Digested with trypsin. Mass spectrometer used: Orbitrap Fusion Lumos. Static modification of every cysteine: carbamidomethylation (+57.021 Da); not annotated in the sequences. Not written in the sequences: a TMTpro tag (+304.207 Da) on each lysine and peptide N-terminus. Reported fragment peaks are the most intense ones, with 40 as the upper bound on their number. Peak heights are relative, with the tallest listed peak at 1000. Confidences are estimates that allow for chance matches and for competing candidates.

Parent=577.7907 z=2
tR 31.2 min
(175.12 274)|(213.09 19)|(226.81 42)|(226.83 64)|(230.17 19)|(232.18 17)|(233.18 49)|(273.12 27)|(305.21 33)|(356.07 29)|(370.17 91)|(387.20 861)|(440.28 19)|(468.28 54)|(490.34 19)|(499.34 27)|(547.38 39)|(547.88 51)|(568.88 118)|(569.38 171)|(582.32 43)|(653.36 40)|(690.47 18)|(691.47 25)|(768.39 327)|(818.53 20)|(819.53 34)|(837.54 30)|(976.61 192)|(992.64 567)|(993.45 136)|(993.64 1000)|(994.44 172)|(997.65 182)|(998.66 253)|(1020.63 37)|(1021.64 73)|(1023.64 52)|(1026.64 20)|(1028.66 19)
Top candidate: YNADPDR (prob. 95%)
Formula: C43[13C]7H76N12[15N]2O17
Error: -1.7 ppm
Bonds covered: 5 of 6
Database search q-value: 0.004
Neutral mass: 1153.567 Da
Order taken from the database: P5-D6
Peak identities: 387.20 [y3+], 768.39 [b4+], 175.12 [y1+], 370.17 [y3-NH3+], 468.28 [b1+], 582.32 [b2+], 653.36 [b3+], 305.21 [whole tag], 273.12 [y2-NH3+], 440.28 [a1+]